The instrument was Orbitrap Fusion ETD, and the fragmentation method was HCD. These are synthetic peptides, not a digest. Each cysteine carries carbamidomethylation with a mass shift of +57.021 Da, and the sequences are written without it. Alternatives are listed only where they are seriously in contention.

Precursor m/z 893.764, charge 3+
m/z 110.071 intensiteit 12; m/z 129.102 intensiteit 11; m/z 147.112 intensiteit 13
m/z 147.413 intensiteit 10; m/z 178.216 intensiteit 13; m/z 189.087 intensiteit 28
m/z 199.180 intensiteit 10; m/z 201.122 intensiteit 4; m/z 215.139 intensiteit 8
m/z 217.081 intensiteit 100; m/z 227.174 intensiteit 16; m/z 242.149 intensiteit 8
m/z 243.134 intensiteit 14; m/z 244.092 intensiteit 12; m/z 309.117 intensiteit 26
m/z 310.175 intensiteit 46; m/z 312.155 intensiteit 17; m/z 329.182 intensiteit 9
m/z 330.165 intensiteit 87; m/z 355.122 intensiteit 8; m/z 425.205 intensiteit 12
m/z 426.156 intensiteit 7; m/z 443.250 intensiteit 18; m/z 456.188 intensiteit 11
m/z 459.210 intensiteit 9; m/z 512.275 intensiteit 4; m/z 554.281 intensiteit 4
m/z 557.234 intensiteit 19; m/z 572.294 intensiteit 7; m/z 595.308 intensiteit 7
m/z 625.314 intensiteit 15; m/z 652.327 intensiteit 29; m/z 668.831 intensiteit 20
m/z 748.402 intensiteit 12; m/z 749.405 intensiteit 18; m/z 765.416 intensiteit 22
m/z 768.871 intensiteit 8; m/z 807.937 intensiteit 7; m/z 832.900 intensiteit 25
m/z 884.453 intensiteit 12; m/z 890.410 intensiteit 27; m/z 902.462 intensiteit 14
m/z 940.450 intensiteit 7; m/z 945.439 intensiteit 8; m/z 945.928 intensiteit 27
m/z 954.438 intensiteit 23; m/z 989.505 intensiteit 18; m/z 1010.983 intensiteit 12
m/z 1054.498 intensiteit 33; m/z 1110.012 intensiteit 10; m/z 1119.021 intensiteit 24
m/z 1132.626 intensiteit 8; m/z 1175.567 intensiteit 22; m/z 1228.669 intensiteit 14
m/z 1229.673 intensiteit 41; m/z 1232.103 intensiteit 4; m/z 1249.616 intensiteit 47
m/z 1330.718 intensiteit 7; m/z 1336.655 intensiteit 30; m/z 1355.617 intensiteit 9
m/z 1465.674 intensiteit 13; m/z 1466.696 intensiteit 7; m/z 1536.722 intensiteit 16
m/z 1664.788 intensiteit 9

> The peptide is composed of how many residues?
25 residues in total.

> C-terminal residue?
K, lysine.

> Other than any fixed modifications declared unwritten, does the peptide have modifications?
Negative.

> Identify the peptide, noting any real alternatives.
1. SEILESLQDGAAESPYSHLGGIDYK | 99%

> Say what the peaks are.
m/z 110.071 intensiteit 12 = imm. H; m/z 129.102 intensiteit 11 = y1-18; m/z 147.112 intensiteit 13 = y1
m/z 147.413 intensiteit 10 = ?; m/z 178.216 intensiteit 13 = ?; m/z 189.087 intensiteit 28 = a2
m/z 199.180 intensiteit 10 = int(IL-28); m/z 201.122 intensiteit 4 = int(SL); m/z 215.139 intensiteit 8 = int(EI-28)
m/z 217.081 intensiteit 100 = b2; m/z 227.174 intensiteit 16 = int(IL); m/z 242.149 intensiteit 8 = int(LQ)
m/z 243.134 intensiteit 14 = int(EI); m/z 244.092 intensiteit 12 = int(QD); m/z 309.117 intensiteit 26 = ?
m/z 310.175 intensiteit 46 = y2; m/z 312.155 intensiteit 17 = b3-18; m/z 329.182 intensiteit 9 = int(SLQ)
m/z 330.165 intensiteit 87 = b3; m/z 355.122 intensiteit 8 = ?; m/z 425.205 intensiteit 12 = y3
m/z 426.156 intensiteit 7 = ?; m/z 443.250 intensiteit 18 = b4; m/z 456.188 intensiteit 11 = ?
m/z 459.210 intensiteit 9 = ?; m/z 512.275 intensiteit 4 = ?; m/z 554.281 intensiteit 4 = b5-18
m/z 557.234 intensiteit 19 = ?; m/z 572.294 intensiteit 7 = b5; m/z 595.308 intensiteit 7 = y5
m/z 625.314 intensiteit 15 = y11^2+; m/z 652.327 intensiteit 29 = y6; m/z 668.831 intensiteit 20 = y12^2+
m/z 748.402 intensiteit 12 = ?; m/z 749.405 intensiteit 18 = ?; m/z 765.416 intensiteit 22 = y7
m/z 768.871 intensiteit 8 = y14^2+; m/z 807.937 intensiteit 7 = ?; m/z 832.900 intensiteit 25 = y16^2+
m/z 884.453 intensiteit 12 = y8-18; m/z 890.410 intensiteit 27 = y17^2+; m/z 902.462 intensiteit 14 = y8
m/z 940.450 intensiteit 7 = ?; m/z 945.439 intensiteit 8 = y18-18^2+; m/z 945.928 intensiteit 27 = y18-17^2+
m/z 954.438 intensiteit 23 = y18^2+; m/z 989.505 intensiteit 18 = y9; m/z 1010.983 intensiteit 12 = y19^2+
m/z 1054.498 intensiteit 33 = y20^2+; m/z 1110.012 intensiteit 10 = y21-18^2+; m/z 1119.021 intensiteit 24 = y21^2+
m/z 1132.626 intensiteit 8 = ?; m/z 1175.567 intensiteit 22 = y22^2+; m/z 1228.669 intensiteit 14 = ?
m/z 1229.673 intensiteit 41 = ?; m/z 1232.103 intensiteit 4 = y23^2+; m/z 1249.616 intensiteit 47 = y11
m/z 1330.718 intensiteit 7 = ?; m/z 1336.655 intensiteit 30 = y12; m/z 1355.617 intensiteit 9 = ?
m/z 1465.674 intensiteit 13 = y13; m/z 1466.696 intensiteit 7 = y13 isotope; m/z 1536.722 intensiteit 16 = y14
m/z 1664.788 intensiteit 9 = y16